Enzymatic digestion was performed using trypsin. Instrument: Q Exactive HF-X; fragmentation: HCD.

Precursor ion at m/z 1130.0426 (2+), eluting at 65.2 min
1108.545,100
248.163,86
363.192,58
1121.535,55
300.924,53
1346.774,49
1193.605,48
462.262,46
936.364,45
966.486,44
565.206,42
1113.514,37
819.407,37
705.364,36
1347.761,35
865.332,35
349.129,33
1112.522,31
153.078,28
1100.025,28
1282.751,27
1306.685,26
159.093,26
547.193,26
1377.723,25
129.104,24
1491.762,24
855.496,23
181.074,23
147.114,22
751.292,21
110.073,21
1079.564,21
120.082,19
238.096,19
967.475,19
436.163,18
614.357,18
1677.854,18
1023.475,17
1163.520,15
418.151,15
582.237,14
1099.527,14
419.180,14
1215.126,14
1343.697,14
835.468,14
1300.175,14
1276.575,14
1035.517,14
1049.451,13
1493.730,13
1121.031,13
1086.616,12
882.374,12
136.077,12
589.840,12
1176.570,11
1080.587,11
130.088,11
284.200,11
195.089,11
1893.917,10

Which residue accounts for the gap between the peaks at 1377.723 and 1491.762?
The residue matching the gap of 114.039 is asparagine (N), residue mass 114.043.

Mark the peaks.
y1 (147.114), y2 (248.163), y3 (363.192), y4 (462.262), y6 (705.364), y7 (819.407), y8 (966.486), y9 (1079.564), y10 (1193.605), y11 (1306.685), y12 (1377.723), y13 (1491.762), y14 (1677.854), y16 (1893.917), b1 (181.074), b2 (238.096), b5 (582.237), y1-H2O (129.104), y1-NH3 (130.088), y10-NH3 (1176.570), b3-NH3 (349.129), b4-NH3 (436.163), b5-NH3 (565.206), b6-NH3 (751.292), b7-NH3 (865.332), b8-NH3 (936.364), b9-NH3 (1049.451), b11-NH3 (1276.575), a1 (153.078), precursor-H2O 2+ (1121.031), precursor-NH3 2+ (1121.535), Imm-H (110.073), Imm-F (120.082), Imm-W (159.093)

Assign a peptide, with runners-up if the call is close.
1) [Carbamyl]-HGQSEWNALNLFNGWVDTK (prob. 90%)

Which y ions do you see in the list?
y1, y2, y3, y4, y6, y7, y8, y9, y10, y11, y12, y13, y14 and y16.

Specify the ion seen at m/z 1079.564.
The identity of the m/z 1079.564 peak is y9: the last 9 residues (LFNGWVDTK), charge 1+.